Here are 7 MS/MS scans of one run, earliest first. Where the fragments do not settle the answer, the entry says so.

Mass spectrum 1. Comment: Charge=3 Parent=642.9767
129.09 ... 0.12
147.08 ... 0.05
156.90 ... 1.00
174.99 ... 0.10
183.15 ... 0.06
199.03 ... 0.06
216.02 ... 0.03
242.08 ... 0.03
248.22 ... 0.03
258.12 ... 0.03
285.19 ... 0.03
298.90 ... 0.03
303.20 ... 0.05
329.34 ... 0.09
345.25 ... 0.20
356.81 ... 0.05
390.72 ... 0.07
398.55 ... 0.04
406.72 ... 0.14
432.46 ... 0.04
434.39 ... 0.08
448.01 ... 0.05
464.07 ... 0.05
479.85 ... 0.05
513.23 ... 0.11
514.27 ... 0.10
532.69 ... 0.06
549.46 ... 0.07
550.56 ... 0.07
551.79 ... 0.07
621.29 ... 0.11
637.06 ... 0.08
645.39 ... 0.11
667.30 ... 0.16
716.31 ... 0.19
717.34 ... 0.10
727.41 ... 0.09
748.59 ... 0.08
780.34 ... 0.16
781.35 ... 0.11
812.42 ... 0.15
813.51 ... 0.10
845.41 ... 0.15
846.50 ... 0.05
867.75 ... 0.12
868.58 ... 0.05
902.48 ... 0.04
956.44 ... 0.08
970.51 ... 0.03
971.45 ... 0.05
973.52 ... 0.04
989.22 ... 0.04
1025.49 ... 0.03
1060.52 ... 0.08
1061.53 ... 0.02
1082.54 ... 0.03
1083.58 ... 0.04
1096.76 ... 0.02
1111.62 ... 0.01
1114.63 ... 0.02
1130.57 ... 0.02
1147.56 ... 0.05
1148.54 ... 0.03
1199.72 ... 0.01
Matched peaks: 147.08: y1 +K; 248.22: y2 +T; 345.25: y3 +P; 645.39: y6 +N[Deamidated]GQ; 716.31: y7 +A; 845.41: y8 +E; 973.52: y9 +Q; 1060.52: y10 +S; 1147.56: y11 +S; 513.23: b5; 667.30: b7 +PG; 780.34: b8 +L; 390.72: b8^2+; 434.39: b9^2+ +S; 1082.54: b11 +SQ; 129.09: y1-H2O; 956.44: y9-NH3; 717.34: y7 isotope; 846.50: y8 isotope; 1061.53: y10 isotope; 1148.54: y11 isotope
Call: GRDPSPGLSSQEAN[Deamidated]GQPTK
Estimated probability: 0.75
Competing matches: GRDPSPGLSSQEANGQ[Deamidated]PTK (confidence 0.25)
These differ only in where the modification sits.

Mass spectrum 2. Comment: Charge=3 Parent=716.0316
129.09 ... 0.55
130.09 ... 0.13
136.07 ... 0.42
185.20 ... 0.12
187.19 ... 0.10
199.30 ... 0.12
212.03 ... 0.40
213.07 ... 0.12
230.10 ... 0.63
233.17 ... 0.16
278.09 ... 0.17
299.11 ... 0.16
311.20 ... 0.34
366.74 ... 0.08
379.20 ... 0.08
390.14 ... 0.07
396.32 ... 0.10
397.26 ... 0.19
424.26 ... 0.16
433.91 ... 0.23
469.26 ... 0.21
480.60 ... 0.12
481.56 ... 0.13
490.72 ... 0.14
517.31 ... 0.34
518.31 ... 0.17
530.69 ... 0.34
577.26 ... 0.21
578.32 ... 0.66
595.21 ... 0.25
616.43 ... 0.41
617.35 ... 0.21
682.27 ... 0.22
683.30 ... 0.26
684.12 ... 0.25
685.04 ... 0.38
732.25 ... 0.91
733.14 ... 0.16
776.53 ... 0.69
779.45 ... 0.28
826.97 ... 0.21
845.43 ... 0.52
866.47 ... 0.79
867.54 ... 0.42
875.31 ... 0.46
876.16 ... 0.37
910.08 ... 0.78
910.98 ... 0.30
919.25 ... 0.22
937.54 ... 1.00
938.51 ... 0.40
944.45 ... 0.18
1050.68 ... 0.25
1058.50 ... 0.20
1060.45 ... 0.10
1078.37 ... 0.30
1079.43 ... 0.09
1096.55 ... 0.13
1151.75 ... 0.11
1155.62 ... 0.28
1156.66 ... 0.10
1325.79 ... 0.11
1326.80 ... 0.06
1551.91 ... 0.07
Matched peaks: 517.31: y4; 616.43: y5 +V; 779.45: y6 +Y; 390.14: y6^2+; 866.47: y7 +S; 433.91: y7^2+; 937.54: y8 +A; 469.26: y8^2+; 1050.68: y9 +I; 1151.75: y10 +T; 1325.79: y12 +SS; 1551.91: y14 +PE; 776.53: y14^2+; 826.97: y15^2+ +T; 875.31: y16^2+ +P; 230.10: b2 +TK; 397.26: b3 +S[Phospho]; 199.30: b3^2+; 595.21: b5 +PT; 1096.55: b10; 129.09: y1-H2O; 910.08: y17-H3PO4^2+; 212.03: b2-H2O; 299.11: b3-H3PO4; 379.20: b3-H2O; 577.26: b5-H2O; 1078.37: b10-H2O; 683.30: p-H3PO4^3+; 136.07: imm Y; 617.35: y5 isotope; 867.54: y7 isotope; 938.51: y8 isotope; 1079.43: b10-H2O isotope; 1326.80: y12 isotope
Call: TKS[Phospho]PTPESSTIASYVTLRK
Estimated probability: 0.99

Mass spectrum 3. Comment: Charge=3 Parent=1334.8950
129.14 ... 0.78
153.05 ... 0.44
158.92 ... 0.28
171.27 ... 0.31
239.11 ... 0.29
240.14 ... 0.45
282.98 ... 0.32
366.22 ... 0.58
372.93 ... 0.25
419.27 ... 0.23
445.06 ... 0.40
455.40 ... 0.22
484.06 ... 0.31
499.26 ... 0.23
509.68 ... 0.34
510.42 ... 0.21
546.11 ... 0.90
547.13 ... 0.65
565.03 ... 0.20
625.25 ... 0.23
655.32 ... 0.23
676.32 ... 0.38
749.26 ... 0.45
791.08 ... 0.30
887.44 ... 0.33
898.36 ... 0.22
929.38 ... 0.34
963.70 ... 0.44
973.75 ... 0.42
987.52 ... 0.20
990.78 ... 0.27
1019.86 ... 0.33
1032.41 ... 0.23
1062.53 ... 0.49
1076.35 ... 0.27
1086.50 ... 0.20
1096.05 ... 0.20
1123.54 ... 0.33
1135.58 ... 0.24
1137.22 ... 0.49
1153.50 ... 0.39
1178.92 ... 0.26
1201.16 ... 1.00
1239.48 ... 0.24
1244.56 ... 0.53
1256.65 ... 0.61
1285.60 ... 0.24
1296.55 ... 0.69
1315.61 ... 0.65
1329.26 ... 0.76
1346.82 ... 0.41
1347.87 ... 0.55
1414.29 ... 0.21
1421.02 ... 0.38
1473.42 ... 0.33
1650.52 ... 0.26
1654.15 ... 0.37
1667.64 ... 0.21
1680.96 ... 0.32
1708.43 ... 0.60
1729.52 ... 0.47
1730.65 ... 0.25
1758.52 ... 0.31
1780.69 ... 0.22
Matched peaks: 898.36: y7; 1137.22: y20^2+; 1201.16: y21^2+ +K; 1346.82: y23^2+ +YQ[Deamidated]; 1680.96: y29^2+; 1729.52: y30^2+ +P; 1153.50: y30^3+; 1296.55: y35^3+; 445.06: b5; 546.11: b6 +T; 1076.35: b11; 1239.48: b12 +Y; 1135.58: b22^2+; 1178.92: b23^2+ +S; 1414.29: b27^2+; 129.14: y1-H2O; 1096.05: y28-H2O^3+; 625.25: b7-H2O; 1062.53: b20-H2O^2+; 1329.26: p-H2O^3+
Call: DSGGKTPGDFNYAYQ[Deamidated]KPENAAGSPDEEDYDYESQEK
Estimated probability: 0.30
Competing matches: DSGGKTPGDFNYAYQKPENAAGSPDEEDYDYESQEK via the M+1 peak (confidence 0.30); DSGGKTPGDFNYAYQKPEN[Deamidated]AAGSPDEEDYDYESQEK (confidence 0.15)

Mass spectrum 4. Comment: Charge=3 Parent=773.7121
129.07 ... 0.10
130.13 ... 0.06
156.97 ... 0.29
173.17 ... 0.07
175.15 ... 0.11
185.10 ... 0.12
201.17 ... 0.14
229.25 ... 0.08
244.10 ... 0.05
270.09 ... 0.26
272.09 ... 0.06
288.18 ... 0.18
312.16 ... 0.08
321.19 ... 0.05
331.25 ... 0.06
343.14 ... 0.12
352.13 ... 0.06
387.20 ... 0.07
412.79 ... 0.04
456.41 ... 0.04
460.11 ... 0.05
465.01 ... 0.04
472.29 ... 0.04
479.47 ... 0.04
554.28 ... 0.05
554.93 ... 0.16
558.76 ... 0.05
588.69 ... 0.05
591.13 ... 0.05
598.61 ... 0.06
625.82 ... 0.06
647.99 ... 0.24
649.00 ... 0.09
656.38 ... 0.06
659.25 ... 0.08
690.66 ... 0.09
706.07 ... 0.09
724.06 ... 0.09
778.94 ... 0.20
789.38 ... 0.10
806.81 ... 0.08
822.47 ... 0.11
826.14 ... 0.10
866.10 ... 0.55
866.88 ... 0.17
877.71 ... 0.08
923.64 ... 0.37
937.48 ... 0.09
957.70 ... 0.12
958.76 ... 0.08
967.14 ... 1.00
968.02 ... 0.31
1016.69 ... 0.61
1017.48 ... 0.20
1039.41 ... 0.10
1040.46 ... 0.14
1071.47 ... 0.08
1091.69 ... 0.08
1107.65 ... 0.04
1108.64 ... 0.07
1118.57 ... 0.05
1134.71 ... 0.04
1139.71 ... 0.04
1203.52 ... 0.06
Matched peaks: 331.25: y2 +RR; 460.11: y3 +E; 1108.64: y9; 554.93: y9^2+; 647.99: y11^2+ +SV; 778.94: y13^2+ +FD; 822.47: y14^2+ +S; 866.10: y15^2+ +S; 923.64: y16^2+ +N[Deamidated]; 967.14: y17^2+ +S; 1016.69: y18^2+ +V; 288.18: b3 +SSI; 387.20: b4 +V; 1091.69: y9-NH3; 1107.65: y20-H2O^2+; 270.09: b3-H2O; 659.25: b7-NH3; 156.97: b2-H2O or y1-H2O; 175.15: y1 or b2
Call: SSIVSN[Deamidated]SSFDSVPVSLHDERR
Estimated probability: 0.90

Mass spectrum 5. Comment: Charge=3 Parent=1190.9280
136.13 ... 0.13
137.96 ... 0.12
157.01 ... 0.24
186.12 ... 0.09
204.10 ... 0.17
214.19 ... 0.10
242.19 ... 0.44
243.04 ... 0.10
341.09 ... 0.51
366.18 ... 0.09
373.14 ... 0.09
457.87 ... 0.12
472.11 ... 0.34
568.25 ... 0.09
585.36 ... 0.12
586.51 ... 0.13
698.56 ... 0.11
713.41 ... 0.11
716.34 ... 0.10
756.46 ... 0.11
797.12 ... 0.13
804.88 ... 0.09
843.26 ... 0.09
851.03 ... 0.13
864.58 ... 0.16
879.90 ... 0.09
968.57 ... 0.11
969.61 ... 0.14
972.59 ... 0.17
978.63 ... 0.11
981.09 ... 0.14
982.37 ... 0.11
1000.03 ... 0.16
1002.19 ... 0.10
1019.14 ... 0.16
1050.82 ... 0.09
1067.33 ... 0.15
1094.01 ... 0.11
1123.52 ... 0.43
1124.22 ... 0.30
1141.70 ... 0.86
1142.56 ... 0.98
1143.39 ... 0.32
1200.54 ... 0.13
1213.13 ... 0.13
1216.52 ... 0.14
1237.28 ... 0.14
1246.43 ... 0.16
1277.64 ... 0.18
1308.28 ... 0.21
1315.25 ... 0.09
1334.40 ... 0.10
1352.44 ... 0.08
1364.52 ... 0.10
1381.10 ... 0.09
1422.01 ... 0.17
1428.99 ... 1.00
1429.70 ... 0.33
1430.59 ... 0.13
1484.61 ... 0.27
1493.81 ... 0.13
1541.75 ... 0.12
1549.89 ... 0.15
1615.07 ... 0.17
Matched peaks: 366.18: y3 +AYI; 982.37: y19^2+; 1428.99: y27^2+; 1615.07: y30^2+ +MIQ; 242.19: b2 +LQ; 341.09: b3 +V; 472.11: b4 +M; 585.36: b5 +I; 713.41: b6 +Q; 1141.70: b10; 1067.33: b19^2+; 568.25: b5-NH3; 1123.52: b10-H2O; 214.19: a2; 136.13: imm Y
Call: LQVMIQPSEDIVRPENGPEQPQAGSSASKEAYI via the M+2 peak
Estimated probability: 0.65
Competing matches: LQVMIQPSEDIVRPEN[Deamidated]GPEQPQAGSSASKEAYI via the M+1 peak (confidence 0.25)
Either deamidation, or the instrument picked a heavier isotope.

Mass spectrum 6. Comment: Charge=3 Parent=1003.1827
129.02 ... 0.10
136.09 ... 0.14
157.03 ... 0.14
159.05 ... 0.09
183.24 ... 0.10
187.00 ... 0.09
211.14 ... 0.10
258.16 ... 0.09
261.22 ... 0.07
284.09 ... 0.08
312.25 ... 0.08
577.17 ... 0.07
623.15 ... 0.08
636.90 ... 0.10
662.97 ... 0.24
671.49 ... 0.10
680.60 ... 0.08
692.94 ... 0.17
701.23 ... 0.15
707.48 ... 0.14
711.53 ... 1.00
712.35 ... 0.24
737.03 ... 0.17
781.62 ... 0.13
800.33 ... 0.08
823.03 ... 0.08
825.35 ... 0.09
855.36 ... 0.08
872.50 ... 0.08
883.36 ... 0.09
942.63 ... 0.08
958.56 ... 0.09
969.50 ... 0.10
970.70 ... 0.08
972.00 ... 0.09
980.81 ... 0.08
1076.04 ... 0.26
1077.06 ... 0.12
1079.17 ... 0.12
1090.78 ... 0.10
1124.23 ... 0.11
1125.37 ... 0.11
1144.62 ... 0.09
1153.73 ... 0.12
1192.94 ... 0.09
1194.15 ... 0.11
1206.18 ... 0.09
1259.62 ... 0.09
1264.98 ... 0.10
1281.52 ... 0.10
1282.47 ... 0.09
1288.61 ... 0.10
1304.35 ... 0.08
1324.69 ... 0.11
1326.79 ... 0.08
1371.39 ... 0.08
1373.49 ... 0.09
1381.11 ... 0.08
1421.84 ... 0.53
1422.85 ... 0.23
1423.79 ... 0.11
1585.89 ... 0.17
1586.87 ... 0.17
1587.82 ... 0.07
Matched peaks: 261.22: y2 +NK; 1324.69: y12; 662.97: y12^2+; 1421.84: y13 +P; 711.53: y13^2+; 969.50: y28^3+; 671.49: b7; 800.33: b8 +E; 636.90: b13^2+; 701.23: b14^2+ +E; 737.03: b15^2+ +A; 1585.89: b16 +L; 1422.85: y13 isotope; 1586.87: b16 isotope
Call: TADGRGLEATNGEEALPPPVSVLTQELNK via the M+1 peak
Estimated probability: 0.85

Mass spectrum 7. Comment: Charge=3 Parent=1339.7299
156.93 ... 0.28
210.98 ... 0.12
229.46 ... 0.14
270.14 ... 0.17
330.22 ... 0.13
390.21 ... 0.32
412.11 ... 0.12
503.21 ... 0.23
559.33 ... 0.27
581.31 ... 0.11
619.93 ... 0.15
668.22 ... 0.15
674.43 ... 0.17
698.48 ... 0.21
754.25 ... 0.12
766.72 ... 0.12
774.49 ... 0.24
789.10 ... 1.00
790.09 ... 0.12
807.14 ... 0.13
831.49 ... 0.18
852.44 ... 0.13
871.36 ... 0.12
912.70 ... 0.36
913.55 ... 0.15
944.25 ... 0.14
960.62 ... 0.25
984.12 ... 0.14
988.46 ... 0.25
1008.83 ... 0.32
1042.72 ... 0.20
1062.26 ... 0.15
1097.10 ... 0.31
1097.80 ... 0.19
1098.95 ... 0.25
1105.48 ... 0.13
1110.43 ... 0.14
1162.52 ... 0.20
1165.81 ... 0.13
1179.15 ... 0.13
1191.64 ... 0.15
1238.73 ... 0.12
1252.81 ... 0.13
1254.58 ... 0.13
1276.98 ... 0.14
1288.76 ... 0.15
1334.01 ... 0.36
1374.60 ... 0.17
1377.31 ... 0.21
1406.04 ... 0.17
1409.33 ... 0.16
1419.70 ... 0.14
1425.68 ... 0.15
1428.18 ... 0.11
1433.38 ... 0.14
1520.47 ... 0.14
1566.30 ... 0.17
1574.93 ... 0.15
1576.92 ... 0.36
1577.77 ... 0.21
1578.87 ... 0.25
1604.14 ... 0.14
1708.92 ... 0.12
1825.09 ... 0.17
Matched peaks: 559.33: y5; 674.43: y6 +D; 988.46: y9 +AQD; 1238.73: y11 +HL; 619.93: y11^2+; 1576.92: y15; 852.44: b8; 1105.48: b10 +PR; 668.22: b12^2+ +ND; 774.49: b14^2+ +VN; 912.70: b16^2+ +IY; 1191.64: a11; 789.10: y15^2+ or y7; 1577.77: y15 isotope
Call: VLALVQEVPRNDVNIYPEYILPGIAHLAQDDATIVR via the M+2 peak
Estimated probability: 0.80

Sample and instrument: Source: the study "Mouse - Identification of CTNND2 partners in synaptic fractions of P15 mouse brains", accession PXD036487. Taxonomy: Mus musculus. Brain subcellular fractionation gave CHAPS-solubilised synaptic membranes; co-IP used anti-CTNND2 or IgG cross-linked to protein G magnetic beads; on-bead trypsin/LysC digestion; C18 StageTip desalting; LC-MS/MS on an Orbitrap Fusion. Sample conditions: strain: Swiss; material: brain synaptic membrane fraction; time: postnatal day 15. Peptides were produced with trypsin as the protease. Tandem mass spectra were obtained on Orbitrap Fusion by means of HCD fragmentation. The fragment scans are low resolution (about ±0.5 m/z).